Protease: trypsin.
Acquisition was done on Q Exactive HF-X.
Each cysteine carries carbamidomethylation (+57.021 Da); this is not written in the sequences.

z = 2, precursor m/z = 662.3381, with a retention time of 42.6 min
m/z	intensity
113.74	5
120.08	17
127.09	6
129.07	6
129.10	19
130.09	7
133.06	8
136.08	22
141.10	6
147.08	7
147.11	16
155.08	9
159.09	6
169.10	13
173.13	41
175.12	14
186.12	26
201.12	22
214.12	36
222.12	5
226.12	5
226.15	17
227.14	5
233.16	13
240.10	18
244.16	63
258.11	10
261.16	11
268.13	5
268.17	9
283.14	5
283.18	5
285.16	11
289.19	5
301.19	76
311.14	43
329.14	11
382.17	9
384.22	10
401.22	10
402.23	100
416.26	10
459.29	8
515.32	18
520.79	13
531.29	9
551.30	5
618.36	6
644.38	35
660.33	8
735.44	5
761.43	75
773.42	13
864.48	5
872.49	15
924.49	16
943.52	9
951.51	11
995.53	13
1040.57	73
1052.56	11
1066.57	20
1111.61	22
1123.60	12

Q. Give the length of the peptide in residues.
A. Residues: 12.

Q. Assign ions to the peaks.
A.
  120.08 Imm-F
  136.08 Imm-Y
  175.12 y1
  240.10 b2-H2O
  258.11 b2
  268.17 internal PLG
  311.14 b3-H2O
  329.14 b3
  382.17 b4-H2O
  551.30 y5
  761.43 y7
  924.49 y8
  995.53 y9
  1066.57 y10

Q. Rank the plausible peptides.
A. EQAAYPLGTAFR (prob. 0.99)

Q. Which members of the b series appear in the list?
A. b2 and b3.

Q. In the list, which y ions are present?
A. y1, y5, y7, y8, y9 and y10.

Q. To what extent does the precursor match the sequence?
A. Calculated m/z: 662.3382; error: -0.2 ppm.

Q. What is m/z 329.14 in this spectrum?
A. Assignment for m/z 329.14: b3, i.e. the first 3 residues (EQA), charge 1+.